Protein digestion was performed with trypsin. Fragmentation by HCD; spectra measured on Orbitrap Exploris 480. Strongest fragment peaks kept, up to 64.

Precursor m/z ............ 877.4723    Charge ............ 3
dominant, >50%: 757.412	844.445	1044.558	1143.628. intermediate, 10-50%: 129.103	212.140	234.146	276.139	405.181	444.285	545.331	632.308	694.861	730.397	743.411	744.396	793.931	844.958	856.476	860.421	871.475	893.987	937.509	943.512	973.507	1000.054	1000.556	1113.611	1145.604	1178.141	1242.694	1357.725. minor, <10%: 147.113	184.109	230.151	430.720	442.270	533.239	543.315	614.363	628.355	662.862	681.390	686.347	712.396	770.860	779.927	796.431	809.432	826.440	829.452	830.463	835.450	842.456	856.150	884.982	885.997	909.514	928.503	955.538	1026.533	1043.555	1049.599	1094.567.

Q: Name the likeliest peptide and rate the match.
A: {"M(+15.99)KEQVIDIATKDVVTVSPDTPISK": 0.99}

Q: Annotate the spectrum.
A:
y8	844.45
y7	757.41
y11	1143.63
y9	943.51
y4	444.29
b12++	694.86
y1-H2O	129.10
b13++	744.40
y5	545.33
b2	276.14
b14++	793.93
b7	860.42
y13	1357.73
y2	234.15
b5	632.31
b3	405.18
b8	973.51
b2-CH4SO	212.14
y22++	1178.14
y12	1242.69
y19++ isotope	1000.56
y21++	1113.61
y14++	743.41
b16++	893.99
b17++	937.51
y19++	1000.05
precursor-H2O+++	871.48
y17++	886.00
TK internal	230.15
b15-H2O++	835.45
b4	533.24
b16-H2O++	884.98
y20++	1049.60
y8-H2O	826.44
KDVV internal	442.27
b12-NH3++	686.35
y1	147.11
b17-H2O++	928.50
b9-H2O	1026.53
y16++	829.45
b6-CH4SO	681.39

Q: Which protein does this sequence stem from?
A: CBS domain-containing protein (MMP1016, Q6LYH5, Methanococcus maripaludis), residues 1 to 24.

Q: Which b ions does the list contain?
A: b2, b3, b4, b5, b7, b8, b12, b13, b14, b16 and b17.

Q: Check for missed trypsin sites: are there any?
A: No cut occurred after K2 and K11, so the count is 2.